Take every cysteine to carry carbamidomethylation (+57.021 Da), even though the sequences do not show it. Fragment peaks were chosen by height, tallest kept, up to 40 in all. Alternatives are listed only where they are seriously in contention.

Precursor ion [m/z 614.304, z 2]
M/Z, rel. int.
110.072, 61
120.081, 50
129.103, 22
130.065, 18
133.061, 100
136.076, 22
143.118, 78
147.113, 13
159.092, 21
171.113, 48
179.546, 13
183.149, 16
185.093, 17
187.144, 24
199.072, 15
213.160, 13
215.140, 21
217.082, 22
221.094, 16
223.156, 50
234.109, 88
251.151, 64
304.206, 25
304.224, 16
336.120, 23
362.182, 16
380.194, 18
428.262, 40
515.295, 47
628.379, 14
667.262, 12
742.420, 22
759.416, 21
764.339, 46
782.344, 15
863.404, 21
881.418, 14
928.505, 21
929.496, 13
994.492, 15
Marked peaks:
- 110.072: immonium H
- 133.061: y1
- 159.092: immonium W
- 187.144: int. LT-CO
- 213.160: int. VL
- 215.140: int. LT
- 217.082: y2-NH3
- 223.156: a2
- 234.109: y2
- 251.151: b2
- 362.182: b3-H2O
- 380.194: b3
- 764.339: b6-H2O
- 782.344: b6
- 863.404: b7-H2O
- 881.418: b7
- 994.492: b8
Call: HIEWESVLTN (firm)
Modifications: none | Formula: C55H82N14O18 | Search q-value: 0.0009 | Species: Homo sapiens | Residues the ladder does not order: H1-I2, W4-S6

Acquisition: Taxon: Homo sapiens. Sample conditions: material: brain microvessels; extract: tryptic peptides (FASP). The protease used was trypsin. The measurements used Q Exactive HF as the mass spectrometer and HCD for fragmentation.